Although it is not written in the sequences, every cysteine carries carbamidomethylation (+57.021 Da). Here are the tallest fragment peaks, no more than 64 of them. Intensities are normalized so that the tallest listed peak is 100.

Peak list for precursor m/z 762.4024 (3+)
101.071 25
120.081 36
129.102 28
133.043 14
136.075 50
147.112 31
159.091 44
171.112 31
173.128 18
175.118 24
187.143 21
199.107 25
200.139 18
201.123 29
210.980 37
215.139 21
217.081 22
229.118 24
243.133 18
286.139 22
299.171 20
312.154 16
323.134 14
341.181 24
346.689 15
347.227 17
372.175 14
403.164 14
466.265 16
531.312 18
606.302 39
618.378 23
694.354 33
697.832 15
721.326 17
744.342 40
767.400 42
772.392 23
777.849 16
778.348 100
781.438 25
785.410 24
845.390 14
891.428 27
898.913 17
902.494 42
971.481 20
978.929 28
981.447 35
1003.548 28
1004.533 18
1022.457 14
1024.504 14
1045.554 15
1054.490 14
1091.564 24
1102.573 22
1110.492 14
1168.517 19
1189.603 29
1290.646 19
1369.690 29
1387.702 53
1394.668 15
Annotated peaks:
- 1387.702: y13
- 136.075: imm. Y
- 767.400: b9-H2O
- 694.354: y13++
- 147.112: y1
- 1189.603: y11
- 1369.690: y13-H2O
- 129.102: y1-H2O
- 781.438: y7
- 101.071: a1
- 785.410: b9
- 618.378: y6
- 286.139: int PTS
- 1102.573: y10
- 299.171: b3
- 1290.646: y12
- 200.139: a2
- 347.227: y3
- 466.265: b5-NH3
- 1045.554: y9
Suggested sequence: QVALAGTSGIPTSGTYYTGLSLK (99%)
PTMs: none
Molecular formula: C102H165N25O34
Calculated monoisotopic mass: 2284.1951 Da
Mass error: -4.2 ppm
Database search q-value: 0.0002
Precursor neutral mass: 2284.185 Da
Residues the ladder does not order: Q1-A3, L4-G9, T15-Y16, T18-L20, S21-L22
Looks chimeric with: ESICLECPDKYIGDGITCR/3 at m/z 762.68, with y1 175.118, b2 217.081, y5 606.302, y6 721.326, y7 778.348, y8 891.428, y9 1054.490, y12 1394.668

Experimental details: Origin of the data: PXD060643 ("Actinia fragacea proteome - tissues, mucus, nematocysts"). The sample was prepared from Actinia fragacea. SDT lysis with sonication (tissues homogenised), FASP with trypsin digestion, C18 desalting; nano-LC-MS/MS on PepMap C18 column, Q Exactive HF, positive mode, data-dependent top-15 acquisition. The enzyme used for digestion was trypsin. Spectra from Q Exactive HF.